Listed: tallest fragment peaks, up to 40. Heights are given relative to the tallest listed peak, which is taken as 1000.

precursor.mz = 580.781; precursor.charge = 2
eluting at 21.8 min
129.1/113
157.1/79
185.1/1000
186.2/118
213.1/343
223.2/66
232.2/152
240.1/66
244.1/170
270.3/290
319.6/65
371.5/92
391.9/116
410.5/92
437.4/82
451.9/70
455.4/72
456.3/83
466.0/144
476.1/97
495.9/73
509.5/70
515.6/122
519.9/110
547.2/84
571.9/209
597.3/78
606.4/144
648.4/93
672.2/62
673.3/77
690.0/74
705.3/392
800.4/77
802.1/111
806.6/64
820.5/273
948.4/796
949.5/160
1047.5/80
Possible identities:
- LVGADGTAEDGR (confidence 99%)
PTMs: none
Theoretical neutral mass: 1159.5469 Da
Cleavages seen: 9 of 11
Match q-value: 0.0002
Residues whose order the peaks leave open: E9-D10, G11-R12
Assignments:
- 232.2: y2
- 476.1: y4
- 547.2: y5
- 648.4: y6
- 705.3: y7
- 820.5: y8
- 948.4: y10
- 1047.5: y11
- 213.1: b2
- 270.3: b3
- 456.3: b5
- 157.1: y1-18
- 437.4: y9-18^2
- 597.3: b7-17
- 185.1: a2
- 571.9: parent-18^2
- 949.5: y10+i

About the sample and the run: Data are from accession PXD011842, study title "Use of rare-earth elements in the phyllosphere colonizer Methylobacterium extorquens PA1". Organism(s): Methylorubrum extorquens PA1. Recorded for this sample: strain: PA1; material: bacterial cells. The protease here was trypsin. Fragmentation by HCD; spectra measured on Orbitrap Fusion. MS2 resolution: low (0.5 m/z tolerance).